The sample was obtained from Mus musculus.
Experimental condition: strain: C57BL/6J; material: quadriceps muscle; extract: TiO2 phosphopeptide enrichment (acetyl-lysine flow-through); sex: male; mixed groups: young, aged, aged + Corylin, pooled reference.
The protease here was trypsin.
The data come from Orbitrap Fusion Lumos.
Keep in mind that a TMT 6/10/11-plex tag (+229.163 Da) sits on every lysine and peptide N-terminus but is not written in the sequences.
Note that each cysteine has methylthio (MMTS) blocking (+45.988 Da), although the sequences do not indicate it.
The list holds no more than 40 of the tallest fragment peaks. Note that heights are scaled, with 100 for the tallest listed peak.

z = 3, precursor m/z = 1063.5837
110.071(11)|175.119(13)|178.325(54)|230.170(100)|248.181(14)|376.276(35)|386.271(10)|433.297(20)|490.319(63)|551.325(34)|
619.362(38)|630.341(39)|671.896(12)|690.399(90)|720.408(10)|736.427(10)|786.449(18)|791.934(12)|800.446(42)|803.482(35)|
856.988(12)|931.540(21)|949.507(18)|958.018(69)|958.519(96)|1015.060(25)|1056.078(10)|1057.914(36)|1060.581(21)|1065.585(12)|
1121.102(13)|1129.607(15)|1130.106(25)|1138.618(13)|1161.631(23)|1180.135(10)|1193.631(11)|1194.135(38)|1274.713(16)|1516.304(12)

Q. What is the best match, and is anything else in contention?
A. REN[Deamidated]KNLQQEISDLTEQIAEGGK
Chance of being right: 95%

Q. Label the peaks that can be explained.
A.
230.170,tag ion
376.276,y1
386.271,b1
433.297,y2
490.319,y3
551.325,b5²⁺
619.362,y4
630.341,b3
671.896,b7²⁺
690.399,y5
786.449,y6-NH3
791.934,b9-NH3²⁺
800.446,b9²⁺
803.482,y6
856.988,b10²⁺
931.540,y7
949.507,b12-NH3²⁺
958.018,b12²⁺
958.519,b12²⁺ M+1
1056.078,b14-H2O²⁺
1057.914,precursor-NH3³⁺
1060.581,y8
1121.102,b15-NH3²⁺
1129.607,b15²⁺
1130.106,b15²⁺ M+1
1161.631,y9
1193.631,b16²⁺
1274.713,y10

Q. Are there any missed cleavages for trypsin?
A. 2, on the C-terminal side of R1 and K4.

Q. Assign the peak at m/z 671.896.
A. m/z 671.896: b7²⁺, the first 7 residues (RENKNLQ), charge 2+.

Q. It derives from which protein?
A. Myosin-2 (Myh2, G3UW82), residues 1507 to 1528 (other genes whose proteins hold it: 3).